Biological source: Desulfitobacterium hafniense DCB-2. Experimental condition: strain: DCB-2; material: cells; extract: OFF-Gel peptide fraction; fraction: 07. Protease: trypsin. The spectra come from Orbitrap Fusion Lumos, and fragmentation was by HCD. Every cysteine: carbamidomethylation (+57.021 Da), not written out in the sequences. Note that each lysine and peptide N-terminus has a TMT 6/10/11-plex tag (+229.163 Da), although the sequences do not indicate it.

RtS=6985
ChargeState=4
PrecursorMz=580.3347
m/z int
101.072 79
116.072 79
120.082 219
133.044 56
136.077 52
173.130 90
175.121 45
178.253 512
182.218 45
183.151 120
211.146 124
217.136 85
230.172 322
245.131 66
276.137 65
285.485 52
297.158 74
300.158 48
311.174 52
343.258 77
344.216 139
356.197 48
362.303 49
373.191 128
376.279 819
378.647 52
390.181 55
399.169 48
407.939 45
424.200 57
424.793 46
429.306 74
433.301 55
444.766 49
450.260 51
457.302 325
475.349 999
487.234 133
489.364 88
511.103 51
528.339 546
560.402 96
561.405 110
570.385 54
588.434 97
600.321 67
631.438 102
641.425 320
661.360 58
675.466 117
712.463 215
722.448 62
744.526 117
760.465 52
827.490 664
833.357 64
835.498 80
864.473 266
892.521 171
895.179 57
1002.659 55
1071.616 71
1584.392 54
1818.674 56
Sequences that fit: {"NIALADPFQNLGCSIVK": "99%"}
Matched intensity: 66%
Bond coverage: 13 of 16
Protein: 60 kDa chaperonin (Dhaf_0740, B8FW18)
Position in protein: 58-74
Protein's organism: Desulfitobacterium hafniense
Precursor neutral mass: 2317.310 Da
Order not shown by the fragments: P7-F8, Q9-L11
Peak assignments: 475.349 = y2; 376.279 = y1; 827.490 = b6; 528.339 = b3; 457.302 = b2; 230.172 = cleaved tag; 641.425 = b4; 120.082 = immonium F; 712.463 = b5; 892.521 = y6; 344.216 = b1; 487.234 = internal PFQN; 373.191 = internal PFQ; 675.466 = y4; 588.434 = y3; 217.136 = internal PF-28; 835.498 = y5; 101.072 = immonium Q; 429.306 = a2; 1071.616 = b8; 600.321 = internal PFQNL; 245.131 = internal PF; 276.137 = internal FQ; 133.044 = immonium C(cam); 390.181 = internal FQN; 300.158 = internal LAD; 356.197 = internal QNL